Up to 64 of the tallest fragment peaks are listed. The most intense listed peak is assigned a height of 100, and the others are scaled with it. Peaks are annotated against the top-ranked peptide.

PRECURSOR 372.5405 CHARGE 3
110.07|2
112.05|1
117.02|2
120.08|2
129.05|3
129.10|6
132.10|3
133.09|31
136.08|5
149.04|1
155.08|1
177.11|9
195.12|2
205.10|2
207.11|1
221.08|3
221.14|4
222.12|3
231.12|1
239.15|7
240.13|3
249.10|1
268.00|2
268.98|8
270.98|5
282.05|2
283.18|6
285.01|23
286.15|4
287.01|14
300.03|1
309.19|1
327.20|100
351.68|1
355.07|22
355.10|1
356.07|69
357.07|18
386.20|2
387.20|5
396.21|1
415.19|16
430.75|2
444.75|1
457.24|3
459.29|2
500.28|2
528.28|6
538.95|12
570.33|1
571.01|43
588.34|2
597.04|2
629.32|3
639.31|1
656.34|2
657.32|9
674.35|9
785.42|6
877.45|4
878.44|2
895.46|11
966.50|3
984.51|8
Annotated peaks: {"132.10": "y1+", "286.15": "b2+", "387.20": "a3+", "415.19": "b3+", "457.24": "b7++", "459.29": "y4+", "500.28": "a4+", "528.28": "b4+", "570.33": "y5-H2O+", "588.34": "y5+", "629.32": "a5+", "639.31": "b5-H2O+", "657.32": "b5+", "785.42": "b6+", "895.46": "b7-H2O+", "966.50": "b8-H2O+", "984.51": "b8+"}
Best match: REEIEKQAL
Conf.: 0.99
Close rivals: none close
Modified residues: none | Elemental formula: C47H82N14O17 | Intensity explained: 16% | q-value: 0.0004 | Protein match: LIM domain only protein 7 (LMO7, Q8WWI1) | Residues: 763-771 | Order not shown by the fragments: R1-E2

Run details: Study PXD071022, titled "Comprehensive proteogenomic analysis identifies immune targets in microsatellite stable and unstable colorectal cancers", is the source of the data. Derived from Homo sapiens. Sample details: material: primary tumor tissue (colon); clinical group: colorectal adenocarcinoma; extract: HLA class I peptides (W6/32 immunoprecipitation). No digest: the peptides were measured without adding a protease. What were the spectra measured on? Orbitrap Ascend.